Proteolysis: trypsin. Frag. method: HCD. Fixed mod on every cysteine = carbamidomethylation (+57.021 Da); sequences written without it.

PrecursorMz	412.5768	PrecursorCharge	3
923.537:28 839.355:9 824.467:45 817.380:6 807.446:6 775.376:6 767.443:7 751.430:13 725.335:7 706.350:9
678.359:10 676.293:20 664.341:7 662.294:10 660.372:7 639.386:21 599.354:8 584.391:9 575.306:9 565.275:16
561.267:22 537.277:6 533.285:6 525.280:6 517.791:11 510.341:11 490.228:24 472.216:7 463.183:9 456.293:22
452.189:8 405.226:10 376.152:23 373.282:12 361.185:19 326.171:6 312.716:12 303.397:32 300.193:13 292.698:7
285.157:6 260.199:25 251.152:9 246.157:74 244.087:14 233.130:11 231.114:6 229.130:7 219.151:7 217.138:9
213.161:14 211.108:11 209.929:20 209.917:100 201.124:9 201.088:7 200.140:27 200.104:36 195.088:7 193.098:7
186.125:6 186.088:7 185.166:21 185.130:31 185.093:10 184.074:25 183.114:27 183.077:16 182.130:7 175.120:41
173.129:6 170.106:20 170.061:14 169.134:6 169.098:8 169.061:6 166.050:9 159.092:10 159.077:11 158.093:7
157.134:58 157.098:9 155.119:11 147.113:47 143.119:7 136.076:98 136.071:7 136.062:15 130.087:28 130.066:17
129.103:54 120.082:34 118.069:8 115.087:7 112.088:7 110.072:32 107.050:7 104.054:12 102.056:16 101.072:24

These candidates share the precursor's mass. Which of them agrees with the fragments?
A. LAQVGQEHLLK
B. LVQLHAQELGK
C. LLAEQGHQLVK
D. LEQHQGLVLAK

A, peptide LAQVGQEHLLK. For the b and y ions, the match counts are 9 for A, 2 for B, 1 for C and 1 for D.

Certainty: near certain, 99%
Fragment matches:
157.134  a2+
129.103  y1-H2O+
147.113  y1+
824.467  y7+
110.072  immonium H
185.130  b2+
923.537  y8+
130.087  y1-NH3+
260.199  y2+
101.072  immonium Q
639.386  y5+
102.056  immonium E
373.282  y3+
517.791  y9-NH3++
510.341  y4+
452.189  internal-GQEH
767.443  y6+
807.446  y7-NH3+
285.157  internal-QVG
Further peaks fit a co-eluting peptide: VLSPYDAEDAR/3 at m/z 412.54, with y1+ 175.120, b2+ 213.161, y2+ 246.157, b3+ 300.193, y3+ 361.185, y4+ 490.228, y5+ 561.267, y6+ 676.293, y7+ 839.355